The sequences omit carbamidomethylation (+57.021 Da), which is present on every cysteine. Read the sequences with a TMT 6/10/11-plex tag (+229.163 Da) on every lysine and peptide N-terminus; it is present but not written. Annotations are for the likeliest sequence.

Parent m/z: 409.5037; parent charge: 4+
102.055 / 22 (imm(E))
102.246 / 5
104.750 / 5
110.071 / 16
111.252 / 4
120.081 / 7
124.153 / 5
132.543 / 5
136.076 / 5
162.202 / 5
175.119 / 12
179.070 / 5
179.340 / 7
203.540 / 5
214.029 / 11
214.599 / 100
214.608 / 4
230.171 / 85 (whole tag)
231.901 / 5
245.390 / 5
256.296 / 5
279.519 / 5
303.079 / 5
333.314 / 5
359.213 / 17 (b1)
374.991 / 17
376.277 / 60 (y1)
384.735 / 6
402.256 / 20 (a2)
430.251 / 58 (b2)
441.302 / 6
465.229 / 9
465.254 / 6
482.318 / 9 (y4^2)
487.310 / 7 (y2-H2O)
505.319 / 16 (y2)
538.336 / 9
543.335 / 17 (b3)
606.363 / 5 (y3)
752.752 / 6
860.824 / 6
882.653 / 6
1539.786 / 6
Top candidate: EALEKTEK
Estimated probability: 99%
PTMs: only the fixed ones
Formula: C64[13C]12H130N13[15N]3O22
Precursor error: -0.1 ppm
Explained intensity: 51%
Bonds covered: 7 of 7
Order not shown by the fragments: none

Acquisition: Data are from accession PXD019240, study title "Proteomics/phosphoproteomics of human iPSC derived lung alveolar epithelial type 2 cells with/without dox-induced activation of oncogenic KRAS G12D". Sampled organism(s): Homo sapiens. Recorded for this sample: strain: iPSC line with NKX2-1 GFP and SFTPC tdTomato reporters; material: iPSC-derived alveolar epithelial type 2 cells; genotype: doxycycline-inducible KRAS G12D in AAVS1; extract: whole proteome; tmt mix: doxycycline vs vehicle. Proteolysis: trypsin. Data acquired on Q Exactive HF-X. Fragment m/z values are singly charged equivalents where a charge could be assigned, and as recorded otherwise.